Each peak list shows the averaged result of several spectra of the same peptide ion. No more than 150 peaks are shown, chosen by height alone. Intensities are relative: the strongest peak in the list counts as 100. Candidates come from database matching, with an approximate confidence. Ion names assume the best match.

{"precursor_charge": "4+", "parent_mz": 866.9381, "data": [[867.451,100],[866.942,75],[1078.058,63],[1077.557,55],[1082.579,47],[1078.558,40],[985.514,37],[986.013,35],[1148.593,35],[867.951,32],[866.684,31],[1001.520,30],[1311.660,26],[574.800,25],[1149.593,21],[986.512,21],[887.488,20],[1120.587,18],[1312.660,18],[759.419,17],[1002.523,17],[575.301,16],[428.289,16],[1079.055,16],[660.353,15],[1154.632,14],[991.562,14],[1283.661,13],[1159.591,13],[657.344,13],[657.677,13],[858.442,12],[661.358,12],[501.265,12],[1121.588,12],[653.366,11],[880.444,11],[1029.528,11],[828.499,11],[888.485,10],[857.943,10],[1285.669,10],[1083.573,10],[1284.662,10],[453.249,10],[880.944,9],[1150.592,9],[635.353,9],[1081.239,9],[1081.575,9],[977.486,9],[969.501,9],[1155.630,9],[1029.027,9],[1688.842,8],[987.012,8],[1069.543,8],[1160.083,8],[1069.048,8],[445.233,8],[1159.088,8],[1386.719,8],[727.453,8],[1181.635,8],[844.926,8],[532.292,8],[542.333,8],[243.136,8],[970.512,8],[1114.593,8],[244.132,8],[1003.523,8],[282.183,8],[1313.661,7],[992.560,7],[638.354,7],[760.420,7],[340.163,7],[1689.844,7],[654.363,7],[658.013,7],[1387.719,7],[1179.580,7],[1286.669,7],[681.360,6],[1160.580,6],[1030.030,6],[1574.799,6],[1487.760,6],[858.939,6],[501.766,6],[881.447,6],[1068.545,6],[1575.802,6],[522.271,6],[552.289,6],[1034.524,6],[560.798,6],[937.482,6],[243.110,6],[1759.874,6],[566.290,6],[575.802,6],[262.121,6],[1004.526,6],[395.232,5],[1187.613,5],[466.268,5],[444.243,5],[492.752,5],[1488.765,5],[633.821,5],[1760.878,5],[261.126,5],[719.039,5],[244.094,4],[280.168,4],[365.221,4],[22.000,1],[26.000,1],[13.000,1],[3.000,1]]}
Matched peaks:
y4: 428.29
y5: 542.33
y7: 727.45
y8: 828.50
y9: 991.56
y10: 1154.63
y11: 1285.67
y12: 1386.72
y13: 1487.76
y14: 1574.80
y15: 1688.84
y15++: 844.93
y16: 1759.87
y16++: 880.44
y18++: 985.51
y18+++: 657.34
y19++: 1029.03
y20++: 1077.56
y21++: 1159.09
b4: 532.29
b5: 660.35
b6: 759.42
b7: 887.49
b7++: 444.24
b8: 1001.52
b8++: 501.27
b9: 1148.59
b9++: 574.80
b10: 1311.66
y20-H2O++: 1068.55
b8-NH3++: 492.75
b9-NH3++: 566.29
a9: 1120.59
a10: 1283.66
precursor++++: 866.94
internal QN: 243.11
internal DQ: 244.09
internal YP: 261.13
internal NF: 262.12
internal PLA: 282.18
internal PSPL: 395.23
internal PSPLA: 466.27
b8++ 13C: 501.77
b9++ 13C: 575.30
b9++ 13C2: 575.80
y18+++ 13C: 657.68
y18+++ 13C2: 658.01
b5 13C: 661.36
b6 13C: 760.42
y16++ 13C: 880.94
y16++ 13C2: 881.45
b7 13C: 888.49
y18++ 13C: 986.01
y18++ 13C2: 986.51
y18++ 13C3: 987.01
y9 13C: 992.56
b8 13C: 1002.52
b8 13C2: 1003.52
b8 13C3: 1004.53
y19++ 13C: 1029.53
y19++ 13C2: 1030.03
y20-H2O++ 13C: 1069.05
y20-H2O++ 13C2: 1069.54
y20++ 13C: 1078.06
y20++ 13C2: 1078.56
y20++ 13C3: 1079.06
a9 13C: 1121.59
b9 13C: 1149.59
b9 13C2: 1150.59
y10 13C: 1155.63
y21++ 13C: 1159.59
y21++ 13C2: 1160.08
y21++ 13C3: 1160.58
a10 13C: 1284.66
y11 13C: 1286.67
b10 13C: 1312.66
b10 13C2: 1313.66
y12 13C: 1387.72
y13 13C: 1488.77
y14 13C: 1575.80
y15 13C: 1689.84
y16 13C: 1760.88
Suggested sequence: FRLDQVQNFYPSPLANSTTMYYTGKNPLAK
Assignment confidence: 99%
Other possibilities: -
Modified residues: none | Share of listed intensity explained: 71% | Cleavages seen: 21 of 29 | Protein match: UPF0313 protein YgiQ (ygiQ, Q46861)

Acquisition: Sample origin: Escherichia coli. Fragmented using HCD.